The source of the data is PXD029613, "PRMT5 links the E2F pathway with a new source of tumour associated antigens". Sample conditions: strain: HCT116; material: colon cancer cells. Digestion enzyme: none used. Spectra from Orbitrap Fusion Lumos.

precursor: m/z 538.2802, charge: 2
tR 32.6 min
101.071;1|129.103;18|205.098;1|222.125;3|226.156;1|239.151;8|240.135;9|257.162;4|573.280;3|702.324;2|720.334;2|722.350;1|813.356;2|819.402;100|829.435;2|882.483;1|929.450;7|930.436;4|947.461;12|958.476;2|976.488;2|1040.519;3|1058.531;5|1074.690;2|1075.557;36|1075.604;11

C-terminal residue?
V = valine.

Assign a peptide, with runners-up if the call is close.
KQPGRFDEV 99%

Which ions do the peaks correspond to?
101.071 imm. Q; 239.151 b2-H2O; 240.135 b2-NH3; 257.162 b2; 573.280 PGRFD internal; 702.324 PGRFDE internal; 722.350 y6; 819.402 y7; 829.435 b7; 929.450 y8-H2O; 930.436 y8-NH3; 947.461 y8; 958.476 b8; 1075.557 parent